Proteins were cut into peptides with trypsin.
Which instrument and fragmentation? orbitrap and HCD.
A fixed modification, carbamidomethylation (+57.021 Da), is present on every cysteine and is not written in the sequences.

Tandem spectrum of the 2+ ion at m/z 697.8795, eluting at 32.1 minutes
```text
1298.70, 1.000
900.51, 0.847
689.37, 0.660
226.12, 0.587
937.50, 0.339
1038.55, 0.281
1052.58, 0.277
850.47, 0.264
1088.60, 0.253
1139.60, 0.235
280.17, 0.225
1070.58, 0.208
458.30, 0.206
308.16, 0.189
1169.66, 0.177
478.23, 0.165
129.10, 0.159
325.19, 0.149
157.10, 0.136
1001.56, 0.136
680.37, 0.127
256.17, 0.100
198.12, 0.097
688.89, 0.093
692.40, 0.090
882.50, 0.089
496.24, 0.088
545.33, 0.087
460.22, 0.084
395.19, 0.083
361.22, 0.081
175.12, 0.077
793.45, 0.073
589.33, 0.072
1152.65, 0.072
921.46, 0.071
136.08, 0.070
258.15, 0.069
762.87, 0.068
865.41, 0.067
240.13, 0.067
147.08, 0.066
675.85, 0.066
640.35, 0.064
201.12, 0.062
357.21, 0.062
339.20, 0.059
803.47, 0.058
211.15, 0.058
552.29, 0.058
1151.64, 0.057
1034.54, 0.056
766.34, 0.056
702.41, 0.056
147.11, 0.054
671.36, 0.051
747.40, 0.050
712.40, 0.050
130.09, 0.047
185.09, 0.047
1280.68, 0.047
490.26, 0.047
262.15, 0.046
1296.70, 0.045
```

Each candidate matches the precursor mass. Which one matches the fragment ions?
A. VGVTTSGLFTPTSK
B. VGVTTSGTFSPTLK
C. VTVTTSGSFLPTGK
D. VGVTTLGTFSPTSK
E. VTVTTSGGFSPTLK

Chosen: B (VGVTTSGTFSPTLK). The matched b and y ions number 10 for A, 12 for B, 3 for C, 7 for D and 6 for E.

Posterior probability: 99%
Annotated peaks: 147.11 [y1], 458.30 [y4], 545.33 [y5], 692.40 [y6], 793.45 [y7], 850.47 [y8], 937.50 [y9], 1038.55 [y10], 1139.60 [y11], 157.10 [b2], 256.17 [b3], 357.21 [b4], 130.09 [y1-17], 339.20 [b4-18], 129.10 [a2], 689.37 [precursor-17^2+], 240.13 [GVT-18 internal], 258.15 [GVT internal]